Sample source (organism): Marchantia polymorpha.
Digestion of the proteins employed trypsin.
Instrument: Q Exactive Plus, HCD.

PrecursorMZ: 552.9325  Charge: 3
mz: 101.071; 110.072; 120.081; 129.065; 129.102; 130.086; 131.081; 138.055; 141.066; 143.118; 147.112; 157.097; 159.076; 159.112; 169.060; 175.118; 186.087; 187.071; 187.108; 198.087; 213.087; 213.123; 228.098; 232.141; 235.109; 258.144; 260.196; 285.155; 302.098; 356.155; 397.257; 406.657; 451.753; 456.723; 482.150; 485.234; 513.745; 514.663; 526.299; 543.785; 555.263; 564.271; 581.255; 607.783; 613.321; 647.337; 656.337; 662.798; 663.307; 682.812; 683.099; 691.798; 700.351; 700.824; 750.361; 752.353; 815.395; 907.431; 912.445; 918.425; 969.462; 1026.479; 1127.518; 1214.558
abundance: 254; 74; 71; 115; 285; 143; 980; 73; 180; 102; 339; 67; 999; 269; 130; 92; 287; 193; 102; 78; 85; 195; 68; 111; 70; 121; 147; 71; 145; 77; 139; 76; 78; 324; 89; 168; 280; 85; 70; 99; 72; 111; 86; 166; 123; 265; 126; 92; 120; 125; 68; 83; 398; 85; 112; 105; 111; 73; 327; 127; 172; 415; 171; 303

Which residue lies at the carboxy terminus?
Lysine (K)

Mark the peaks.
101.071 [imm(Q)], 110.072 [imm(H)], 129.102 [y1-H2O], 130.086 [y1-NH3], 131.081 [a2], 141.066 [b2-H2O], 147.112 [y1], 157.097 [internal VG], 159.076 [b2], 186.087 [internal GQ], 213.087 [internal PD], 258.144 [b3], 260.196 [y2], 285.155 [internal VGQ], 397.257 [y3], 456.723 [y8²⁺], 485.234 [y9²⁺], 513.745 [y10²⁺], 526.299 [y4], 555.263 [y11-H2O²⁺], 564.271 [y11²⁺], 607.783 [y12²⁺], 613.321 [y5], 662.798 [y13-H2O²⁺], 663.307 [y13-NH3²⁺], 700.351 [y6], 815.395 [y7], 912.445 [y8], 969.462 [y9], 1026.479 [y10], 1127.518 [y11], 1214.558 [y12]

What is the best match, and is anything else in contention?
SAVGQSTGGPDSSEHLK
Probability correct: 0.99

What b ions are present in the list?
b2 and b3.